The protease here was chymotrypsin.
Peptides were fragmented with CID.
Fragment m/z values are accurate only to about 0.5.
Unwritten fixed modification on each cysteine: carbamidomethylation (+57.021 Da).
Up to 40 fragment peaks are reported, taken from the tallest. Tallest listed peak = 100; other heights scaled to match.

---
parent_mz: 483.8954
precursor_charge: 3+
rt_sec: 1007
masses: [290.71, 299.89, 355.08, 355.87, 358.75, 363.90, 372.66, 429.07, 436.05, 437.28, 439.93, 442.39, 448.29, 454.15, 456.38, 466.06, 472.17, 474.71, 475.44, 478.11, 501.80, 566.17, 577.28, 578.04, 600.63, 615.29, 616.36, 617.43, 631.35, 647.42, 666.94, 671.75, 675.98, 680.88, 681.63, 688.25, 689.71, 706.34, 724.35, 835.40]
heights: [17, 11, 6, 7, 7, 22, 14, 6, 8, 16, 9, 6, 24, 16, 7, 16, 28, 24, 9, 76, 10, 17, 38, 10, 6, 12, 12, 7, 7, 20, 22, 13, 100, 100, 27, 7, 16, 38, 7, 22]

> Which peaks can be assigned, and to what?
ion	m/z
b12^2	680.88
y12^2	675.98
precursor-H2O^3	478.11
y6	706.34
y5	577.28
y4	448.29
y12-H2O^2	666.94
b7-H2O^2	363.90
y7	835.40
y11^2	647.42
b8^2	437.28
b7^2	372.66
b6	615.29
b9^2	501.80
y6-H2O	688.25

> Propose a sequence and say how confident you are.
VGKDSQEEEKTEA
ID confidence: confident, 99%